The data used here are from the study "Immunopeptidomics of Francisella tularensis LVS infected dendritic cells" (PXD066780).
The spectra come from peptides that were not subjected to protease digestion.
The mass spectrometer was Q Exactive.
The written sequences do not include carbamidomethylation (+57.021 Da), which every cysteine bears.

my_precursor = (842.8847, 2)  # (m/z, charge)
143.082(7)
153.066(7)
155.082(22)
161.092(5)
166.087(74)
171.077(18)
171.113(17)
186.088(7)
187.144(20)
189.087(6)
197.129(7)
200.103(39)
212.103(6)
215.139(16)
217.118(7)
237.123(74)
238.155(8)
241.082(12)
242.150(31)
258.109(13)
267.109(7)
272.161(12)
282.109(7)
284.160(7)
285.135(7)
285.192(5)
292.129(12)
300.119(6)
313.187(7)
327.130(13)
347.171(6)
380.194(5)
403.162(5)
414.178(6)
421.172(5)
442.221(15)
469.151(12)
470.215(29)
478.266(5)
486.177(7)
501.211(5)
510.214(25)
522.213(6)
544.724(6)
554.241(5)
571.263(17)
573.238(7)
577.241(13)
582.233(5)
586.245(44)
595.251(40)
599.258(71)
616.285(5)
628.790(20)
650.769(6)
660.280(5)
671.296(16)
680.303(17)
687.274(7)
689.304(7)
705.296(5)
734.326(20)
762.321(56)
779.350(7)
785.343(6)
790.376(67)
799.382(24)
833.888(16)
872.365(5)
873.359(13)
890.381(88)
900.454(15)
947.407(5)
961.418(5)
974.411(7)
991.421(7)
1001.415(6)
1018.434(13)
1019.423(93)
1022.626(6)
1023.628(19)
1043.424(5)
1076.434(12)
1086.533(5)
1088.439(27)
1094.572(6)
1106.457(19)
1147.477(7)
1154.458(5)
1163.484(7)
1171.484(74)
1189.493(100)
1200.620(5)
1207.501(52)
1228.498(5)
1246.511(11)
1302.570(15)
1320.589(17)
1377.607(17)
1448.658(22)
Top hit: GQFHEYQESTIGAAF
Confidence: 0.99
Modified residues: none
Formula: C76H105N19O25
Precursor mass error: +1.2 ppm
Matched intensity: 68%
Cleavages seen: 12 of 14
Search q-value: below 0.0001
Observed mass: 1683.755 Da
Ions assigned:
166.087 → y1
237.123 → y2
478.266 → y5
186.088 → b2
470.215 → b4
599.258 → b5
762.321 → b6
890.381 → b7
1019.423 → b8
510.214 → b8++
1106.457 → b9
1207.501 → b10
1320.589 → b11
1377.607 → b12
689.304 → b12++
1448.658 → b13
347.171 → y4-H2O
582.233 → b5-NH3
872.365 → b7-H2O
873.359 → b7-NH3
1001.415 → b8-H2O
501.211 → b8-H2O++
1088.439 → b9-H2O
544.724 → b9-H2O++
1189.493 → b10-H2O
595.251 → b10-H2O++
1302.570 → b11-H2O
680.303 → b12-H2O++
442.221 → a4
571.263 → a5
734.326 → a6
991.421 → a8
143.082 → internal-AA
161.092 → internal-ST-CO
171.077 → internal-ST-H2O
171.113 → internal-IG
187.144 → internal-TI-CO
189.087 → internal-ST
197.129 → internal-TI-H2O
200.103 → internal-GAA
215.139 → internal-TI
242.150 → internal-IGA
258.109 → internal-QE
267.109 → internal-HE
272.161 → internal-TIG
285.135 → internal-FH
292.129 → internal-YQ
313.187 → internal-IGAA
403.162 → internal-EYQ-H2O
414.178 → internal-FHE
421.172 → internal-EYQ
577.241 → internal-FHEY